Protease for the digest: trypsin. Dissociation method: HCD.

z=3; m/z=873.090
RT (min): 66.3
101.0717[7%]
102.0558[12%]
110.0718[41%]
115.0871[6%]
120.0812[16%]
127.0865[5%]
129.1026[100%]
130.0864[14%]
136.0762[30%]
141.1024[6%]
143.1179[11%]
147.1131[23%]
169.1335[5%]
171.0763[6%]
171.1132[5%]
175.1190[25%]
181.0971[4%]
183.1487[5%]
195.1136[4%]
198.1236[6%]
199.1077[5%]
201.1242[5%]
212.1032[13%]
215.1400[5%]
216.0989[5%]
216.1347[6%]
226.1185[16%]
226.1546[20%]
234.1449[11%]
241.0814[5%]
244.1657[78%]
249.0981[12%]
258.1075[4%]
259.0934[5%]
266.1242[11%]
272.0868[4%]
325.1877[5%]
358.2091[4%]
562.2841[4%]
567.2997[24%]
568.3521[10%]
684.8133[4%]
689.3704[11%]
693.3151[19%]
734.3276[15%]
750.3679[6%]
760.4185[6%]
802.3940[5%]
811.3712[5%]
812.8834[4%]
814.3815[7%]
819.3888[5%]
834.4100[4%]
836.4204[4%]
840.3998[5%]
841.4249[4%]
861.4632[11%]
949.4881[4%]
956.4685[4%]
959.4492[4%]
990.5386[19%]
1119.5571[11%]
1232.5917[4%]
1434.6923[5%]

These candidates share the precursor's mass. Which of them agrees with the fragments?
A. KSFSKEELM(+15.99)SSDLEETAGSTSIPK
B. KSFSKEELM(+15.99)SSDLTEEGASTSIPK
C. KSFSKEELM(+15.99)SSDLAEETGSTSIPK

A, sequence KSFSKEELM(+15.99)SSDLEETAGSTSIPK.

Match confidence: 99%
Peak assignments:
mz,ion
102.06,E immonium
120.08,F immonium
129.10,y1-H2O+
130.09,y1-NH3+
147.11,y1+
198.12,b2-H2O+
199.11,b2-NH3+
216.10,int(AGS)
216.13,b2+
226.15,y2-H2O+
244.17,y2+
684.81,b12-NH3++
689.37,y7+
693.32,b12++
760.42,y8+
814.38,b14++
819.39,b7-NH3+
836.42,b7+
861.46,y9+
949.49,b8+
1119.56,y11+
1434.69,y14+